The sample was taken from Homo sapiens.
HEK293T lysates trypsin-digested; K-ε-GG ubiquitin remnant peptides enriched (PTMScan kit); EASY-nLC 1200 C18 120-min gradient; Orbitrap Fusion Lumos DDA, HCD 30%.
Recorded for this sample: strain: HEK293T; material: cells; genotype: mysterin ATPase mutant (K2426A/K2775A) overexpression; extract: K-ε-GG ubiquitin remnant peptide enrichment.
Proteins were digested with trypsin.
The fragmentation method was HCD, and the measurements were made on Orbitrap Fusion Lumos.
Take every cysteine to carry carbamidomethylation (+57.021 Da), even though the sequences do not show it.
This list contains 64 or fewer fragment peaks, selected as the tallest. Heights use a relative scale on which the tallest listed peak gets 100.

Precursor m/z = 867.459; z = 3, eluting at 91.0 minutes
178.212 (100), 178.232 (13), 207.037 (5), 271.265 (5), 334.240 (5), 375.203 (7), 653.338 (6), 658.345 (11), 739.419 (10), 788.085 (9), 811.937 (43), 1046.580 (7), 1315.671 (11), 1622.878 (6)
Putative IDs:
* [-17.0265]-QQPPAVQFVPPLPEWK[+114.0429]TSAVQR	0.60
What each peak is:
375.203,VQF internal
658.345,y10(2+)
811.937,y13(2+)
1315.671,y10
1622.878,y13